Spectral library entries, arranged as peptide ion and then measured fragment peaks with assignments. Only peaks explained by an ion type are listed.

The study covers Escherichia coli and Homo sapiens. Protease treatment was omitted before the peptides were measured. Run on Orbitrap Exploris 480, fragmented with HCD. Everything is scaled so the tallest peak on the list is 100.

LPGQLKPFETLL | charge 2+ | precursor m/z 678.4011
120.081   100 = immonium F
132.102   32 = y1
155.082   16 = int(PG)
183.149   51 = a2
187.144   50 = int(TL-CO)
211.144   29 = b2
215.139   38 = int(TL)
217.134   26 = int(PF-CO)
242.187   13 = int(LK)
245.130   22 = int(PF)
245.186   45 = y2
283.140   53 = int(PGQ)
368.231   16 = a4
374.171   32 = int(PFE)
396.225   63 = b4
475.216   19 = int(PFET)
509.310   24 = b5
524.321   30 = int(PGQLK)
547.307   50 = b10-H2O²⁺
556.312   45 = b10²⁺
588.301   16 = int(PFETL)
612.853   16 = b11²⁺
621.862   17 = y11²⁺
637.405   38 = b6
719.399   31 = y6
829.480   14 = y7-H2O
847.498   22 = y7
960.584   13 = y8
1010.571   33 = b9
1093.608   26 = b10-H2O
1111.617   68 = b10
1145.659   36 = y10
1242.710   14 = y11
Estimated confidence: almost certain, 99%

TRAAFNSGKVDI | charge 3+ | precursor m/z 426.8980
120.081   100 = immonium F
132.102   23 = y1
241.132   8 = b2-NH3
273.156   10 = int(SGK)
329.190   12 = b3
400.231   100 = b4
519.304   26 = a5
531.316   19 = y5
547.299   65 = b5
565.781   22 = b11-NH3²⁺
574.298   10 = b11²⁺
618.347   20 = y6
661.347   28 = b6
715.367   10 = y7-NH3
788.369   18 = b8-NH3
805.388   14 = b8
Estimated confidence: almost certain, 99%

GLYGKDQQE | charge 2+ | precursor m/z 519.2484
130.050   4 = y1-H2O
136.076   83 = immonium Y
143.118   100 = a2
148.061   17 = y1
171.113   26 = b2
186.124   5 = int(GK)
221.092   3 = int(YG)
244.093   5 = int(DQ)
258.109   9 = y2-H2O
259.091   7 = y2-NH3
276.119   5 = y2
301.151   3 = int(GKD)
334.177   2 = b3
349.188   4 = int(YGK)
386.168   3 = y3-H2O
387.151   4 = y3-NH3
425.683   8 = y7-NH3²⁺
429.210   5 = int(GKDQ)
434.196   3 = y7²⁺
464.215   11 = int(YGKD)
630.273   3 = y5-NH3
634.321   2 = b6
647.301   8 = y5
687.295   25 = y6-NH3
704.321   46 = y6
762.380   5 = b7
849.368   4 = y7-H2O
850.359   22 = y7-NH3
867.385   46 = y7
890.437   2 = b8
Estimated confidence: almost certain, 99%

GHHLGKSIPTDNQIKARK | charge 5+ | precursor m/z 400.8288
110.071   25 = immonium H
129.102   67 = y1-H2O
167.093   15 = a2
186.124   12 = int(GK)
195.088   51 = b2
314.137   38 = b3-H2O
315.678   14 = b6²⁺
332.146   30 = b3
359.192   16 = b7²⁺
374.252   42 = y3
390.890   42 = y10³⁺
397.230   36 = precursor-H2O⁵⁺
397.430   72 = precursor-H2O⁵⁺ iso1
397.632   34 = precursor-H2O⁵⁺ iso2
397.828   17 = precursor-H2O⁵⁺ iso3
415.734   20 = b8²⁺
420.757   12 = y7-NH3²⁺
429.272   37 = y7²⁺
478.266   20 = y8-NH3²⁺
486.783   76 = y8²⁺
502.345   56 = y4
528.303   15 = y9-H2O²⁺
528.803   18 = y9-H2O²⁺ iso1
537.309   100 = y9²⁺
576.828   24 = y10-H2O²⁺
585.834   79 = y10²⁺
615.430   26 = y5
630.346   11 = b6
Estimated confidence: almost certain, 99%

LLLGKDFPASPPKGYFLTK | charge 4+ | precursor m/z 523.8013
120.081   52 = immonium F
129.102   100 = y1-H2O
130.087   9 = y1-NH3
136.076   21 = immonium Y
141.103   7 = int(PA-CO)
147.113   18 = y1
157.097   8 = int(SP-CO)
169.098   11 = int(PA)
185.092   7 = int(SP)
186.124   23 = int(GK)
199.181   100 = a2
226.155   7 = int(PK)
227.176   33 = b2
230.150   6 = y2-H2O
248.161   17 = y2
256.129   9 = int(PAS)
323.210   7 = int(PPK)
414.238   8 = int(LGKD)
448.218   6 = int(GKDF)
477.279   8 = y8²⁺
525.803   46 = y9²⁺
560.311   6 = y10-H2O²⁺
565.977   7 = y15³⁺
569.317   14 = y10²⁺
584.985   15 = y16³⁺
622.678   24 = y17³⁺
653.365   33 = y12²⁺
660.376   9 = y18³⁺
674.389   6 = b13-NH3²⁺
690.363   7 = int(PPKGYF)
726.898   13 = y13²⁺
728.399   16 = y6
784.414   17 = y14²⁺
787.473   8 = b7
856.494   7 = y7
876.972   14 = y16²⁺
877.472   17 = y16²⁺ iso1
953.548   31 = y8
1050.600   26 = y9
1137.630   7 = y10
1305.718   7 = y12
Estimated confidence: almost certain, 99%